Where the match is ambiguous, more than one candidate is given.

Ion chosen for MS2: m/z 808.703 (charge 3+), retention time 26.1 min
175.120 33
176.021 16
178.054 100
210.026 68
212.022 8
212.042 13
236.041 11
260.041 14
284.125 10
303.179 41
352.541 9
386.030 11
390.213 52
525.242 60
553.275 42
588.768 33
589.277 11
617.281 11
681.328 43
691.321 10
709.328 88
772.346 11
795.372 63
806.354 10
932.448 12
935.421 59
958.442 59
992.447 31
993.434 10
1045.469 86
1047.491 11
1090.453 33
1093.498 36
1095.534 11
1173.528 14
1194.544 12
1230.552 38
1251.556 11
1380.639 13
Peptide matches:
- [Formyl]-RPGGEPSPEGTTGQSYNQYSQR: 0.80
Neutral mass: 2423.087 Da
Identified fragments:
175.120 33 y1
176.021 16 unknown
178.054 100 unknown
210.026 68 unknown
212.022 8 unknown
212.042 13 unknown
236.041 11 unknown
260.041 14 unknown
284.125 10 internal GEP
303.179 41 y2
352.541 9 unknown
386.030 11 unknown
390.213 52 y3
525.242 60 b5
553.275 42 y4
588.768 33 b12-H2O 2+
589.277 11 unknown
617.281 11 b13-H2O 2+
681.328 43 y5
691.321 10 b7-H2O
709.328 88 b7
772.346 11 unknown
795.372 63 y6
806.354 10 b16-H2O 2+
932.448 12 unknown
935.421 59 b9
958.442 59 y7
992.447 31 b10
993.434 10 unknown
1045.469 86 y8
1047.491 11 unknown
1090.453 33 unknown
1093.498 36 b11
1095.534 11 unknown
1173.528 14 y9
1194.544 12 b12
1230.552 38 y10
1251.556 11 b13
1380.639 13 unknown

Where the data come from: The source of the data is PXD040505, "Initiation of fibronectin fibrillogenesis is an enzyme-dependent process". The sample material stems from Homo sapiens. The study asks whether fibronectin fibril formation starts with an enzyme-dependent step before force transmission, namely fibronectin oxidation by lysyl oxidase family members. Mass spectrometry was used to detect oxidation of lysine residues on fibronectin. Peptides were produced with trypsin as the protease. The peptide ions were fragmented by HCD.